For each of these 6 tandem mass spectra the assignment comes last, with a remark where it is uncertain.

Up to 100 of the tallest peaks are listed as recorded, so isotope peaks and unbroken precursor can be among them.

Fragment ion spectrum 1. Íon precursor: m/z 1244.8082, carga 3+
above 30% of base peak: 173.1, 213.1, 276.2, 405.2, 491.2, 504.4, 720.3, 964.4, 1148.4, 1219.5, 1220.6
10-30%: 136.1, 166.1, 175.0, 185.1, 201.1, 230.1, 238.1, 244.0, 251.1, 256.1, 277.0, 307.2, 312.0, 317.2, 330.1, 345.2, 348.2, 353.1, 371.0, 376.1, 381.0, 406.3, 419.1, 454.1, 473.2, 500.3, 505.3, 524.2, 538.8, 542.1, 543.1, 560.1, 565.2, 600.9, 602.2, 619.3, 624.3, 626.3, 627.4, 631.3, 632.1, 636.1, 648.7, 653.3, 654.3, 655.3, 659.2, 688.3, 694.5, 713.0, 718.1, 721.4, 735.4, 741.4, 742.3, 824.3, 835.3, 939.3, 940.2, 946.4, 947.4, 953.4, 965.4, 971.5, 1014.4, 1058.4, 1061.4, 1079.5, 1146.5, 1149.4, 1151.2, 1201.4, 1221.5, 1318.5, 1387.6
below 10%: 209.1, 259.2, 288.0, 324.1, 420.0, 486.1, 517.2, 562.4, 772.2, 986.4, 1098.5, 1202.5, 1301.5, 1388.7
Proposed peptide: not identified
Neutral mass: 3731.403 Da

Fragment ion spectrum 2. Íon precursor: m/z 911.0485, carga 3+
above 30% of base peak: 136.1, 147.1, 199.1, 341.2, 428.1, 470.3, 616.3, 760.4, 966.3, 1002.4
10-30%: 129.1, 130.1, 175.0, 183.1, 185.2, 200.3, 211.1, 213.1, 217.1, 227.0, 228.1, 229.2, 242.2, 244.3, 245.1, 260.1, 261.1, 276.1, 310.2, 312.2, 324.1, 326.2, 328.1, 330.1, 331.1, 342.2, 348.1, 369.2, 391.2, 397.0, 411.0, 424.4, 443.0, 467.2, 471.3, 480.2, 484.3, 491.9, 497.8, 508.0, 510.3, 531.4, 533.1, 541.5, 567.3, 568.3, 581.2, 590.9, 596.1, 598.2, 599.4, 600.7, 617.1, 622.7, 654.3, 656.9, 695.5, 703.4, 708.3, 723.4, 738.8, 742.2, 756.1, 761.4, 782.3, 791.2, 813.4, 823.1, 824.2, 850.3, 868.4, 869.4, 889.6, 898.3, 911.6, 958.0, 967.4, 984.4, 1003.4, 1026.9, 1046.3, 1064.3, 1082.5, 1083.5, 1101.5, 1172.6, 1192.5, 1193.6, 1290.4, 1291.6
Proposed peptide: T[Phospho]TGS[Phospho]PSDEEPEVLQVLEGSPQDEK
Match probability: 45%
Lower-ranked matches: T[Phospho]TGSPS[Phospho]DEEPEVLQVLEGSPQDEK (confidence 20%); TT[Phospho]GS[Phospho]PSDEEPEVLQVLEGSPQDEK (confidence 15%); TTGS[Phospho]PS[Phospho]DEEPEVLQVLEGSPQDEK (confidence 10%)
The peaks do not settle the modification site.
Taxon: Mus musculus; Neutral mass: 2730.124 Da
Fragment matches for the leading candidate: y1-H2O = 129.1; y1-NH3 = 130.1; y1 = 147.1; b3-H3PO4 = 242.2; y2 = 276.1; y3 = 391.2; y5 = 616.3; y5 isotope = 617.1; b12++ = 695.5; y6 = 703.4; b7-H3PO4 = 708.3; y7 = 760.4; y7 isotope = 761.4; b9-H3PO4 = 966.3; b9-H3PO4 isotope = 967.4; y9-H2O = 984.4; y9 = 1002.4; y9 isotope = 1003.4; b9-H2O = 1046.3; b9 = 1064.3; y10 = 1101.5; b11-H3PO4 = 1192.5; b11 = 1290.4; b11 isotope = 1291.6

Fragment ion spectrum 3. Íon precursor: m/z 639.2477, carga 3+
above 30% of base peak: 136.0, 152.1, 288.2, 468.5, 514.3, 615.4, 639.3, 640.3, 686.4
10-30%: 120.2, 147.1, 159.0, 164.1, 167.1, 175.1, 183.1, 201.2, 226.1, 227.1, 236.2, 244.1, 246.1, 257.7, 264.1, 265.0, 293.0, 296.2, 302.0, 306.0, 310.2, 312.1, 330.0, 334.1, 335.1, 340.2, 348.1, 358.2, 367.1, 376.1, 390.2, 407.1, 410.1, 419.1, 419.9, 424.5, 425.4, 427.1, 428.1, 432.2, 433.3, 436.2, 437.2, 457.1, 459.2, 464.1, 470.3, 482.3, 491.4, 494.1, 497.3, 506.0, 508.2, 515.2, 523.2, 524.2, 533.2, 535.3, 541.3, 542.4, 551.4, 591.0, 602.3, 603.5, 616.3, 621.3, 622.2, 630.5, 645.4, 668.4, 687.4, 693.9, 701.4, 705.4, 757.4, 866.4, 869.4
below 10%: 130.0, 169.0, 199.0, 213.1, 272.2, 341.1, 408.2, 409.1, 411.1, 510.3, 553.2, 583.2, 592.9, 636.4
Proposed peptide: S[Phospho]PS[Phospho]PPPDGS[Phospho]PAATPEIR
Match probability: 99%
Calculated mass: 1914.7203 Da; Precursor error: +0.5 ppm; Share of listed intensity explained: 20%; Taxon: Mus musculus; Neutral mass: 1914.721 Da
Fragment matches: y1 = 175.1; y2 = 288.2; y8++ = 428.1; y4-NH3 = 497.3; y4 = 514.3; y4 isotope = 515.2; b12-H3PO4++ = 602.3; y5 = 615.4; y5 isotope = 616.3; y6-H2O = 668.4; y6 = 686.4; y6 isotope = 687.4; b14-H3PO4++ = 701.4; y7 = 757.4

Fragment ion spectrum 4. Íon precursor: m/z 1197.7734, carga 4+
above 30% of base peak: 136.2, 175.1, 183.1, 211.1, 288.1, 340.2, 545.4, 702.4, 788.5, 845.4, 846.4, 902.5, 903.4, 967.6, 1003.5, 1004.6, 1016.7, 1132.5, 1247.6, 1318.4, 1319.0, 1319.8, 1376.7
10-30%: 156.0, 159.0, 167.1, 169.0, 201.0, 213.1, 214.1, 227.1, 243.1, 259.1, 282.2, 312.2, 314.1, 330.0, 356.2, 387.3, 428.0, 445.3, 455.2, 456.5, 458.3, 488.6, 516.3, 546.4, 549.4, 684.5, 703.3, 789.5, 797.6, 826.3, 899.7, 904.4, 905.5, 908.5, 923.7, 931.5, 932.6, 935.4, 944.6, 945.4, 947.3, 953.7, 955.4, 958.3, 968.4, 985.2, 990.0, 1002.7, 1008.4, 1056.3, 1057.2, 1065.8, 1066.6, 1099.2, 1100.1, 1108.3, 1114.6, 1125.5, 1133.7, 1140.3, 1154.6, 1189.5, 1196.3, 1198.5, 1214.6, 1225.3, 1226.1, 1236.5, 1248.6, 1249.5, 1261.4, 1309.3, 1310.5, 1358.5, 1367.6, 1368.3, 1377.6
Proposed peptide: unidentified
Neutral mass: 4787.064 Da

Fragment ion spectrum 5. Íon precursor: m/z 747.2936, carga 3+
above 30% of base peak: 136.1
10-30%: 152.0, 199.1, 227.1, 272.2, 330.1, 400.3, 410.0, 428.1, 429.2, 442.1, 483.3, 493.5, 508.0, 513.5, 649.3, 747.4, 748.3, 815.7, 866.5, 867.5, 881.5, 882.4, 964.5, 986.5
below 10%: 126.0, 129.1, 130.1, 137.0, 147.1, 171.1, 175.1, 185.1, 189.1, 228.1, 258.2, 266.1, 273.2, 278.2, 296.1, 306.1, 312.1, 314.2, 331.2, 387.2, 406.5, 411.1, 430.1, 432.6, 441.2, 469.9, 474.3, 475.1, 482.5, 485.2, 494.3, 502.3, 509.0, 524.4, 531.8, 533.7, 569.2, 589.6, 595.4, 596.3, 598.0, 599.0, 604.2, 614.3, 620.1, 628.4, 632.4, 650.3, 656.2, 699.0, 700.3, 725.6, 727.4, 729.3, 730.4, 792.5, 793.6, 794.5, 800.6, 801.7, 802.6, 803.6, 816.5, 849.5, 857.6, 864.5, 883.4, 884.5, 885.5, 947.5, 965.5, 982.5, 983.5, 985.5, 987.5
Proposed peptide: unknown
Neutral mass: 2238.859 Da

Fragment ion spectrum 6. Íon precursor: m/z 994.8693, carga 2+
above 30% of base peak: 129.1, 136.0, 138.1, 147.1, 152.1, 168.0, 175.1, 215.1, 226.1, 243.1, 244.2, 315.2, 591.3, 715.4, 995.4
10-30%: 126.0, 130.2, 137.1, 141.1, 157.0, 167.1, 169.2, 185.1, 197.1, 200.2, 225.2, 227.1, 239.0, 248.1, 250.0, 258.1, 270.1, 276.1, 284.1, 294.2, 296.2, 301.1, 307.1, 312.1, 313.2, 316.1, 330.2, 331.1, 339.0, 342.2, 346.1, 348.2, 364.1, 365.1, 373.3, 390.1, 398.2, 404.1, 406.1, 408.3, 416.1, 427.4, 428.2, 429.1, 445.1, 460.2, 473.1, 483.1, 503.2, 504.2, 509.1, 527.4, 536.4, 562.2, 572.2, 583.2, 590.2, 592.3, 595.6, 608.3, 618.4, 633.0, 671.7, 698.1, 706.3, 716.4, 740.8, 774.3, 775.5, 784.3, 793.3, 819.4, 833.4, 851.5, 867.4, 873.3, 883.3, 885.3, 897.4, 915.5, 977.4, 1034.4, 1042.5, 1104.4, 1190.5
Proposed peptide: unassigned
Neutral mass: 1987.724 Da

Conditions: Sample from Mus musculus. Which instrument? Orbitrap Fusion Lumos. Fragment tolerance: 0.5 m/z.